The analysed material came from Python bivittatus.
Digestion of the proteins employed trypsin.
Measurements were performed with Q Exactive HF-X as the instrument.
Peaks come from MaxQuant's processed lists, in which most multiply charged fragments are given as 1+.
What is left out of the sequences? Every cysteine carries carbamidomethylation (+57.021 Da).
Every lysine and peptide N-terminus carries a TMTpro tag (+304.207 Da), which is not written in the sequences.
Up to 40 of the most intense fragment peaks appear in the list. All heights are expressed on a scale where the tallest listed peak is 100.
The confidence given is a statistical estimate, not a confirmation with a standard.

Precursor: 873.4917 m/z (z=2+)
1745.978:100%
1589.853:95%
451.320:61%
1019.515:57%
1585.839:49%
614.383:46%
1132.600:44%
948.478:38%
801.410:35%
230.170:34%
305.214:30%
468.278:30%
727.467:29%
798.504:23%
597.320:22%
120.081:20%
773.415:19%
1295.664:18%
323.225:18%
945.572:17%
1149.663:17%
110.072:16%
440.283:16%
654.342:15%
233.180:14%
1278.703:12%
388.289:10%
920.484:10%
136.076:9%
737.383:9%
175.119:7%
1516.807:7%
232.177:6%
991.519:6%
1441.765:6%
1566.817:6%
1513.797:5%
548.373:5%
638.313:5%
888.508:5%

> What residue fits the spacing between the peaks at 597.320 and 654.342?
The step is 57.022; glycine (G) has residue mass 57.021 and matches it.

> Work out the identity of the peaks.
y1+ 451.32
y2+ 614.38
y3+ 727.47
y4+ 798.50
y5+ 945.57
y7+ 1149.66
y8+ 1278.70
b1+ 468.28
b2+ 597.32
b3+ 654.34
b4+ 801.41
b5+ 948.48
b6+ 1019.52
b7+ 1132.60
b8+ 1295.66
a1+ 440.28
a4+ 773.42
a5+ 920.48
a6+ 991.52
parent+ 1745.98
imm(F) 120.08
imm(Y) 136.08
whole tag 305.21

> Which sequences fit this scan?
* YEGFFALYK - secure, 99%

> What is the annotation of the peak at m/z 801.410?
m/z 801.410, ion b4+, the first 4 residues (YEGF), charge 1+.